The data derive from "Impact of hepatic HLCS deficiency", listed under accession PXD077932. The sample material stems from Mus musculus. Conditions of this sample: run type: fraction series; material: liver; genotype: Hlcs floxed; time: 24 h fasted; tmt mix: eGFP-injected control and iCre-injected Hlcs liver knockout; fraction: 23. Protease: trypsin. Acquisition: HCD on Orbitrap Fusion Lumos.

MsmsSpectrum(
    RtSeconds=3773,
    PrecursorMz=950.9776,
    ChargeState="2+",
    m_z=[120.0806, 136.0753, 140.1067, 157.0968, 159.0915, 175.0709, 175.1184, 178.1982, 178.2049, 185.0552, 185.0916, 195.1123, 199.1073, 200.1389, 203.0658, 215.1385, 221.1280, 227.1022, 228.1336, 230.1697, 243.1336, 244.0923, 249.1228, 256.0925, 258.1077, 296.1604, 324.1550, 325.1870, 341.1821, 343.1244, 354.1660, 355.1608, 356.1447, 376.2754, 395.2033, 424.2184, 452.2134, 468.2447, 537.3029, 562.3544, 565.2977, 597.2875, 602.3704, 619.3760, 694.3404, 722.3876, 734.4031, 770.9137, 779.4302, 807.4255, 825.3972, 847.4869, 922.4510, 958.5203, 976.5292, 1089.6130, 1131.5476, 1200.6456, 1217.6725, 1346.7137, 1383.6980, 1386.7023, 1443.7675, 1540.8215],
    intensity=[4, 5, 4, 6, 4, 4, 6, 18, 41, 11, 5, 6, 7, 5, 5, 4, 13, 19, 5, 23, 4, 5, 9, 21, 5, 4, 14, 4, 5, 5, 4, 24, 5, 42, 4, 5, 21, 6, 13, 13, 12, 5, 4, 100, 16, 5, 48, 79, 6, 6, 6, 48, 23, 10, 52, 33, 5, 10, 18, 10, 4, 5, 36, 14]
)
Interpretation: DSASPPEQLELDGWK[TMT6plex] - secure, 99%
Calculated mass: 1899.9417 Da
Matched intensity: 77%
Protein: tRNA methyltransferase 10 homolog C (Trmt10c, Q3UFY8)
Position in protein: 49-63
Measured neutral mass: 1899.941 Da
Residues whose order the peaks leave open: D1-S2, A3-S4
Annotation: {"int SP-CO": 157.0968, "W immonium": 159.0915, "a2": 175.0709, "b2-H2O": 185.0552, "int SP": 185.0916, "int PP": 195.1123, "int PE-CO": 199.1073, "b2": 203.0658, "int LE-CO": 215.1385, "int PE": 227.1022, "cleaved tag": 230.1697, "int LE": 243.1336, "b3-H2O": 256.0925, "int EQ": 258.1077, "int PPE": 324.1550, "b4-H2O": 343.1244, "int PEQ": 355.1608, "y1": 376.2754, "int PPEQ": 452.2134, "int PEQL": 468.2447, "y2": 562.3544, "int PPEQL": 565.2977, "int PEQLE": 597.2875, "y3": 619.3760, "int PPEQLE": 694.3404, "y10++": 722.3876, "y4": 734.4031, "y11++": 770.9137, "y5": 847.4869, "y6-H2O": 958.5203, "y6": 976.5292, "y7": 1089.6130, "y8-NH3": 1200.6456, "y8": 1217.6725, "y9": 1346.7137, "y10": 1443.7675, "y11": 1540.8215}